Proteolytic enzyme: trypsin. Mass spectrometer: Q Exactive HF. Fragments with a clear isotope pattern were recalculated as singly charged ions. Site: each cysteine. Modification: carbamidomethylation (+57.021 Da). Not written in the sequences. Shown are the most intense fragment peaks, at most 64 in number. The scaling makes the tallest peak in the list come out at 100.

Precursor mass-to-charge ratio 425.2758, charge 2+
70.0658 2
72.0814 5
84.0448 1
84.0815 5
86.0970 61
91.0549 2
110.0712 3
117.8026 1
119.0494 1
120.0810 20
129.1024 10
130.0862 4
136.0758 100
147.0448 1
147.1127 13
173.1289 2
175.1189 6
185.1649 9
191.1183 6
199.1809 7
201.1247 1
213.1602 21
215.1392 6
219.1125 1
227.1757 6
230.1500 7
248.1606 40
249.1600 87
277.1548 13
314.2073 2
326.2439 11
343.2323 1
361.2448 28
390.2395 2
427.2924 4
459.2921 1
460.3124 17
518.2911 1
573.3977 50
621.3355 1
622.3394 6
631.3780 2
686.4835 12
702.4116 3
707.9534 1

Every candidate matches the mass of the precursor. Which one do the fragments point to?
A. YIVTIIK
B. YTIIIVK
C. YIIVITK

Option C, YIIVITK. b and y ions matched: 4 for A, 2 for B and 8 for C.

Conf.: very high, 99%
Fragment assignments: 72.0814 -> imm. V; 84.0815 -> imm. K-NH3; 86.0970 -> imm. L/I; 129.1024 -> y1-H2O; 130.0862 -> y1-NH3; 136.0758 -> imm. Y; 147.1127 -> y1; 185.1649 -> internal IV-CO; 199.1809 -> internal II-CO; 213.1602 -> internal IV; 215.1392 -> internal IT; 227.1757 -> internal II; 230.1500 -> y2-H2O; 248.1606 -> y2; 249.1600 -> a2; 277.1548 -> b2; 314.2073 -> internal VIT; 326.2439 -> internal IIV; 343.2323 -> y3-H2O; 361.2448 -> y3; 390.2395 -> b3; 427.2924 -> internal IVIT; 460.3124 -> y4; 573.3977 -> y5; 686.4835 -> y6